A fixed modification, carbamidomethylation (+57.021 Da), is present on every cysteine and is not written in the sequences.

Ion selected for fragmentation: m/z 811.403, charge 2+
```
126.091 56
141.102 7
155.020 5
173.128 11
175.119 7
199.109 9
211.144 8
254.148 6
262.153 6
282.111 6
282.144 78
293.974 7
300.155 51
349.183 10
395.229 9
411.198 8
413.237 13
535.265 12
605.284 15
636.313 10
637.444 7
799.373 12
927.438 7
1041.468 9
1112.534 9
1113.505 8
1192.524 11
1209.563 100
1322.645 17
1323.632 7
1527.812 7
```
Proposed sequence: EK(ac)LPANQYTWSSR (confidence 65%); else (ac)-EKLPANQYTWSSR (confidence 30%)
The fragments leave the site open.
Protein: Tripeptidyl-peptidase 2 (Tpp2, Q64514)
Observed mass: 1620.791 Da
Fragment ions for the leading candidate:
* 1209.563 = y10
* 282.144 = b2-H2O
* 126.091 = imm. K(ac)-NH3
* 300.155 = b2
* 1322.645 = y11
* 605.284 = y10^2
* 413.237 = b3
* 799.373 = y6
* 535.265 = y4
* 1192.524 = y10-NH3
* 349.183 = y3
* 636.313 = y5
* 1041.468 = y8
* 1112.534 = y9
* 395.229 = b3-H2O
* 211.144 = internal LP
* 411.198 = internal PANQ
* 175.119 = y1
* 927.438 = y7
* 262.153 = y2

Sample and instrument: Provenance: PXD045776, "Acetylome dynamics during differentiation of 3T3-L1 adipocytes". Derived from Mus musculus. The study follows how protein lysine acetylation changes during differentiation of mouse 3T3-L1 preadipocytes into mature adipocytes. Cells were sampled at the start of differentiation (day 0), an intermediate stage (day 5) and a terminal stage (day 10) in triplicate, and acetylated peptides were enriched and quantified label-free. The digestion used trypsin. MS/MS acquired on Q Exactive HF.